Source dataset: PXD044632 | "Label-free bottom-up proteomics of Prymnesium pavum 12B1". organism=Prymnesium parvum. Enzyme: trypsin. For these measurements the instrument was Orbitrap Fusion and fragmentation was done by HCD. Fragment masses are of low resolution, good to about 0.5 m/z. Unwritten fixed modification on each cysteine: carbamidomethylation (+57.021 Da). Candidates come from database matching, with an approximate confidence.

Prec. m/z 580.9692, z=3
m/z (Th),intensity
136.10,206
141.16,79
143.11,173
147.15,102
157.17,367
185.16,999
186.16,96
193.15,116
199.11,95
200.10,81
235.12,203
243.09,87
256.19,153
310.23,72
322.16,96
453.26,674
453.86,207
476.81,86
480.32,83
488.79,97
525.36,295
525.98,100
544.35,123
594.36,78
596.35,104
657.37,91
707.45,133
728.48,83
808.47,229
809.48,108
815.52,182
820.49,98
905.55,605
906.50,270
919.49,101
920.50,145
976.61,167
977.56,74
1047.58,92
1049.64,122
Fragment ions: 136.10 = Y immonium; 143.11 = b2; 157.17 = y1-18; 476.81 = y10^2; 525.36 = y11^2; 544.35 = y6; 657.37 = y7; 728.48 = y8; 815.52 = y9; 1049.64 = y11
Shortlist:
1. AAGYTLDPHSAIGVAAAR (90%)
PTMs: none
Molecular formula: C76H121N23O24
Monoisotopic mass: 1739.8955 Da
Intensity explained: 24%
Bonds covered: 7 of 17
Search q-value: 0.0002
Precursor neutral mass: 1739.886 Da